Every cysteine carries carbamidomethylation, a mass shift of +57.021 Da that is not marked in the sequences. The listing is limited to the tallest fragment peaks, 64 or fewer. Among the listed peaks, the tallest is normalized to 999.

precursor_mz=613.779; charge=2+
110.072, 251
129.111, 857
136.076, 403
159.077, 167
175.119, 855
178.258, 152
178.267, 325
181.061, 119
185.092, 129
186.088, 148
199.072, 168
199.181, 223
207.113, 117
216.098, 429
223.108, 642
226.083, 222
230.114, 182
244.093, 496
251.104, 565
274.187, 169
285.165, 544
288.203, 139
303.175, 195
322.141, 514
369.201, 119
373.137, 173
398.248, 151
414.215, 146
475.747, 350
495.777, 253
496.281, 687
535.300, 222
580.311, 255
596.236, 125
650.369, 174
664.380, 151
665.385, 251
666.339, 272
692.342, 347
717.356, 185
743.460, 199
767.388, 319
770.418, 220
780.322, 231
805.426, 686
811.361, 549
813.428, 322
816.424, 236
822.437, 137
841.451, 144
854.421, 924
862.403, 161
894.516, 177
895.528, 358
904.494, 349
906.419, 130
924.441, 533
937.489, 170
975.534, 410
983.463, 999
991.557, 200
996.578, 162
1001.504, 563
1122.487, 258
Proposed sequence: NEESTMNFVR (prob. 99%)
Modifications: none
Share of listed intensity explained: 25%
Backbone bonds with an ion: 7 of 9
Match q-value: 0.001
From protein: Hypothetical conserved protein (RHE_CH01176, Q2KB05)
Species: Rhizobium etli
What each peak is:
175.12 → y1
216.10 → a2
226.08 → b2-18
244.09 → b2
274.19 → y2
373.14 → b3
535.30 → y4
666.34 → y5
767.39 → y6
854.42 → y7
983.46 → y8

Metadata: Sample source (organism): Rhizobium etli CFN 42. The protein sample was treated with trypsin for digestion. Spectra from LTQ, fragmentation method HCD.